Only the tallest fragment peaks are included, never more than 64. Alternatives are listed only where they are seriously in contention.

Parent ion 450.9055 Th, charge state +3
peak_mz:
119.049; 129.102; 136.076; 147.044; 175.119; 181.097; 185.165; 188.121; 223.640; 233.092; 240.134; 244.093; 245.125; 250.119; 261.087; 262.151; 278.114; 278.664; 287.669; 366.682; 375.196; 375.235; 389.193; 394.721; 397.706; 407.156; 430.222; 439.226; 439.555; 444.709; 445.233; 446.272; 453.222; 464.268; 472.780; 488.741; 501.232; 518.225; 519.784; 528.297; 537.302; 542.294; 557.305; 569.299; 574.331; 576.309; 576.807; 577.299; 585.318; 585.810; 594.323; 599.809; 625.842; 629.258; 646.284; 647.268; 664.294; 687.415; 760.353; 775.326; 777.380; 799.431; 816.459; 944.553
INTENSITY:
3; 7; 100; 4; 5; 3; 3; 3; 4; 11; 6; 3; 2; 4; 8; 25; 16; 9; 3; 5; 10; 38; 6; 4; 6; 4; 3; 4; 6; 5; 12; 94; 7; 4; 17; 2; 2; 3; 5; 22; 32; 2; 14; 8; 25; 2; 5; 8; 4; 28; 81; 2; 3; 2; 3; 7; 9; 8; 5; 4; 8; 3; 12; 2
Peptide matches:
1. YNEKELQALSR (99%)
PTMs: none | Elemental formula: C58H95N17O20 | Explained intensity: 85% | Neutral mass: 1349.695 Da | Order not fixed by the main ion series: none
Annotation:
136.076,imm(Y)
175.119,y1
188.121,y3++
223.640,y4++
244.093,int(NE)
245.125,y2-NH3
250.119,a2
261.087,b2-NH3
262.151,y2
278.114,b2
278.664,y5-H2O++
287.669,y5++
375.235,y3
389.193,b6++
407.156,b3
444.709,b7-NH3++
445.233,prec-NH3+++
446.272,y4
453.222,b7++
464.268,y8-NH3++
472.780,y8++
488.741,b8++
501.232,int(NEKE)
518.225,b4-NH3
528.297,y9-H2O++
537.302,y9++
557.305,y5-NH3
574.331,y5
585.318,y10-H2O++
585.810,y10-NH3++
594.323,y10++
646.284,b5-H2O
647.268,b5-NH3
664.294,b5
687.415,y6
760.353,b6-NH3
777.380,b6
799.431,y7-NH3
816.459,y7
944.553,y8

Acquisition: Experimental condition: run type: standard. Fragmentation method: HCD. Material: synthetic peptides.